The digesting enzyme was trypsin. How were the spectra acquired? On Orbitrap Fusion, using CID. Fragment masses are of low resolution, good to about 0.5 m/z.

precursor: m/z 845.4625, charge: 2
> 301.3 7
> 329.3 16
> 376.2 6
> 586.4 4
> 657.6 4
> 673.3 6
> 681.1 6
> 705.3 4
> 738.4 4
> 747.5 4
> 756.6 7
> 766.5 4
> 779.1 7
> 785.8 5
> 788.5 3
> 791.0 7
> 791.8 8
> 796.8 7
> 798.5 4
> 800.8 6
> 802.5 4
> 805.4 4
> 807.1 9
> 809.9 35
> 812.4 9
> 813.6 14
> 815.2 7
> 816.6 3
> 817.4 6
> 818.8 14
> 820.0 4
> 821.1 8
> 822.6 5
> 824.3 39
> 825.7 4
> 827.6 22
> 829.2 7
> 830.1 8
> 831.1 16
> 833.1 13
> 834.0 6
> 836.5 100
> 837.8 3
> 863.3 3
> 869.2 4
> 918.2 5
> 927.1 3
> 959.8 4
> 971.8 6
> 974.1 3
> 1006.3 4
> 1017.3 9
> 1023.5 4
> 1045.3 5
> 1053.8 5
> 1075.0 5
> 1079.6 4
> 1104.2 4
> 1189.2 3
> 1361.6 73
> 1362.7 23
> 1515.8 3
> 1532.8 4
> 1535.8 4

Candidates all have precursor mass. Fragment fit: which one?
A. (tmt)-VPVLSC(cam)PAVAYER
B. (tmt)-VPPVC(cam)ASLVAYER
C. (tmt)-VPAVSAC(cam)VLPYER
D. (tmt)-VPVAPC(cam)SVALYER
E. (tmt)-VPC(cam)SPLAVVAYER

(tmt)-VPC(cam)SPLAVVAYER, option E. Totals of matched b and y ions: 6 for A, 6 for B, 4 for C, 5 for D and 10 for E.

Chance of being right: 90%
Fragment ions: 301.3 = a1, 329.3 = b1, 673.3 = b4, 807.1 = y7, 836.5 = p-H2O++, 1017.3 = y9, 1361.6 = y12, 1362.7 = y12 M+1, 1515.8 = b12